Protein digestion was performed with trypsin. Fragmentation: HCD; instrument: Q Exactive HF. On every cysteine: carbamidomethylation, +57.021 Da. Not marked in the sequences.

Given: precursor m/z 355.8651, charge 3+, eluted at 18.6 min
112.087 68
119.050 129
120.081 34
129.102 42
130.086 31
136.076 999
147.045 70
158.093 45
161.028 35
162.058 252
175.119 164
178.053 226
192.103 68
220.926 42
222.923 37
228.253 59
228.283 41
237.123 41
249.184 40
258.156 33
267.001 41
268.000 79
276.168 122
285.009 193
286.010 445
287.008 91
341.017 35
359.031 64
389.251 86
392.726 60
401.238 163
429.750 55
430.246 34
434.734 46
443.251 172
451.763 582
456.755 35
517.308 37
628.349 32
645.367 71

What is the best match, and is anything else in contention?
YTRQQLTR, probability 99%

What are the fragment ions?
136.076 immonium Y
451.763 y7(2+)
443.251 y7-17(2+)
175.119 y1
401.238 y6(2+)
276.168 y2
389.251 y3
645.367 y5
112.087 immonium R-17
392.726 y6-17(2+)
158.093 y1-17
237.123 a2
517.308 y4
258.156 y2-18

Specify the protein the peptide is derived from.
Apolipophorins (LOC112453878, A0A6J1PMU0, Temnothorax curvispinosus), residues 2018 to 2025; number of other genes with the same peptide: 1.

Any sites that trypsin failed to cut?
Total missed: 1 (after R3).